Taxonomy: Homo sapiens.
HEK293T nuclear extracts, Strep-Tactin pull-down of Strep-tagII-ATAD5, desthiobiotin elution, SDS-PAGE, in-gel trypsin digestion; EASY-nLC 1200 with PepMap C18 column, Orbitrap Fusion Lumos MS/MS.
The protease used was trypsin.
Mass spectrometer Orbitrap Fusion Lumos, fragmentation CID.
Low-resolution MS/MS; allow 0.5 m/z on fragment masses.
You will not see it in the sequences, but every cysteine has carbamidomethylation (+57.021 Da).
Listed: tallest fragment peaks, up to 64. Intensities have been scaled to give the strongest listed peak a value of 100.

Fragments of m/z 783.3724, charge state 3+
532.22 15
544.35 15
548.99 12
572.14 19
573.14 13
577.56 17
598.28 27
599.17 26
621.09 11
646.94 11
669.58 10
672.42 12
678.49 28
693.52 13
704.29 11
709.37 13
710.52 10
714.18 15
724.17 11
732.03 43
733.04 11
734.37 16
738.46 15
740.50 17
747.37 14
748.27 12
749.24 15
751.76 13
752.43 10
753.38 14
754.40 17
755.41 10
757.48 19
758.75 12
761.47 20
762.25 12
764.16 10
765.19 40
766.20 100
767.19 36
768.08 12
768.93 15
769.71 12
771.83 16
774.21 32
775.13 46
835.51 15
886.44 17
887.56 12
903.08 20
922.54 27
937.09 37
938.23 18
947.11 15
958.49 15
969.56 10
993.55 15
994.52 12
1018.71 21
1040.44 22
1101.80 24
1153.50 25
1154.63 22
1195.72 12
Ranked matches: {"ERSQQQEPLVCASYQSYFK": 0.99}
Precursor mass error: +2.2 ppm
Explained intensity: 30%
Bonds covered: 8 of 18
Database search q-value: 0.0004
Protein: Keratin, type I cuticular Ha3-I (KRT33A, O76009)
Protein positions: 90-108
Precursor neutral mass: 2347.095 Da
Stretches of unproven order: E1-E7, P8-L9, S16-K19
Assignments:
532.22 15 unknown
544.35 15 y4
548.99 12 b9^2
572.14 19 unknown
573.14 13 unknown
577.56 17 y9^2
598.28 27 b10^2
599.17 26 unknown
621.09 11 unknown
646.94 11 unknown
669.58 10 unknown
672.42 12 y5
678.49 28 b11^2
693.52 13 unknown
704.29 11 unknown
709.37 13 unknown
710.52 10 unknown
714.18 15 b12^2
724.17 11 unknown
732.03 43 y12^2
733.04 11 unknown
734.37 16 unknown
738.46 15 unknown
740.50 17 unknown
747.37 14 unknown
748.27 12 unknown
749.24 15 unknown
751.76 13 unknown
752.43 10 unknown
753.38 14 unknown
754.40 17 unknown
755.41 10 unknown
757.48 19 b6 or b13^2
758.75 12 unknown
761.47 20 unknown
762.25 12 unknown
764.16 10 unknown
765.19 40 unknown
766.20 100 unknown
767.19 36 unknown
768.08 12 unknown
768.93 15 unknown
769.71 12 unknown
771.83 16 unknown
774.21 32 unknown
775.13 46 unknown
835.51 15 y6
886.44 17 b7
887.56 12 b7 iso1
903.08 20 b15^2
922.54 27 y7
937.09 37 unknown
938.23 18 unknown
947.11 15 unknown
958.49 15 unknown
969.56 10 unknown
993.55 15 y8
994.52 12 y8 iso1
1018.71 21 unknown
1040.44 22 unknown
1101.80 24 unknown
1153.50 25 y9
1154.63 22 y9 iso1
1195.72 12 b10